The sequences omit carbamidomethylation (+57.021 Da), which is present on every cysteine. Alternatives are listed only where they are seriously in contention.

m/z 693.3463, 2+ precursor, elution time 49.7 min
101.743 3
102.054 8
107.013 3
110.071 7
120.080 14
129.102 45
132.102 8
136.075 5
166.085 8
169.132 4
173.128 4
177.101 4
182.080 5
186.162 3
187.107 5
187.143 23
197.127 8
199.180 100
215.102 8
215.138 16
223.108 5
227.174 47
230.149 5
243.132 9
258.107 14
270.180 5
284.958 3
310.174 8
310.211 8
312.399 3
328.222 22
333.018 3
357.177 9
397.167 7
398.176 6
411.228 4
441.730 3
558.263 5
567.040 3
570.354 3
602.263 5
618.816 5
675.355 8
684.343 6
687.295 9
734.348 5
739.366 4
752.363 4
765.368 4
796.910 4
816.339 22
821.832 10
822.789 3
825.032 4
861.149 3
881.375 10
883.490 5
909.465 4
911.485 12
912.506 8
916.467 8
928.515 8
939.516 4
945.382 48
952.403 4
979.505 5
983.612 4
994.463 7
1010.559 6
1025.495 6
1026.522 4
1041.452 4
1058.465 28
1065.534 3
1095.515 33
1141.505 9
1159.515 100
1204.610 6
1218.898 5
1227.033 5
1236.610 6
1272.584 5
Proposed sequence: LITLEEEM[+15.9949]TKY, 0.99
Chemical formula: C61H100N12O22S
Calculated mass: 1384.6796 Da
Precursor error: -1.1 ppm
Bond coverage: 10 of 10
Protein match: Protein disulfide-isomerase (P4HB, P07237)
Protein positions: 317-327
Observed mass: 1384.678 Da
Assignments: [(199.180, "a2"), (1159.515, "y9"), (945.382, "y7"), (227.174, "b2"), (1095.515, "y9-CH4SO"), (1058.465, "y8"), (187.143, "int IT-CO"), (328.222, "b3"), (816.339, "y6"), (215.138, "int IT"), (1141.505, "y9-H2O"), (243.132, "int LE"), (687.295, "y5"), (310.211, "b3-H2O"), (102.054, "immonium E"), (310.174, "y2"), (197.127, "int IT-H2O"), (994.463, "y8-CH4SO"), (684.343, "prec-H2O++"), (1204.610, "b10"), (230.149, "int TK"), (182.080, "y1"), (1272.584, "y10"), (558.263, "y4"), (136.075, "immonium Y"), (1041.452, "y8-NH3"), (411.228, "y3"), (570.354, "b5")]

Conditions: The sample analysed here came from Homo sapiens. Fragmentation technique: HCD.